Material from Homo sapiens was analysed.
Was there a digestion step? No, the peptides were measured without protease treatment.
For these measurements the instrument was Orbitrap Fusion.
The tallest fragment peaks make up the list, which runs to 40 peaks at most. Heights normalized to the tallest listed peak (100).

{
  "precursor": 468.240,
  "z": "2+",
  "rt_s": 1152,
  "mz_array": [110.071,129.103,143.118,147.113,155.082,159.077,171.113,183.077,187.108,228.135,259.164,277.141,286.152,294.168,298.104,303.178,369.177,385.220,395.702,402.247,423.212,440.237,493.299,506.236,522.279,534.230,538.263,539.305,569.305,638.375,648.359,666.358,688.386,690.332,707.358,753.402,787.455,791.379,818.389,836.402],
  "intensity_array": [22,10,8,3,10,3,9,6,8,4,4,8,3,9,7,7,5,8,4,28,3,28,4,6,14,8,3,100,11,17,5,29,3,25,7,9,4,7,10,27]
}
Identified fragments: 402.25 y3; 539.31 y4; 638.38 y5; 753.40 y6; 183.08 b2; 298.10 b3; 534.23 b5; 690.33 b6; 818.39 b7; 228.14 y2-18; 385.22 y3-17; 522.28 y4-17; 155.08 a2; 506.24 a5; 294.17 int. HR; 110.07 imm(H)
Possible identities:
#1 [Gln->pyro-Glu]-QADVHRQV (prob. 99%)
Modified residues: cyclisation to pyroglutamate on the N-terminus | Molecular formula: C39H62N14O13 | Share of listed intensity explained: 58% | Bonds covered: 6 of 7 | Residues the ladder does not order: Q1-A2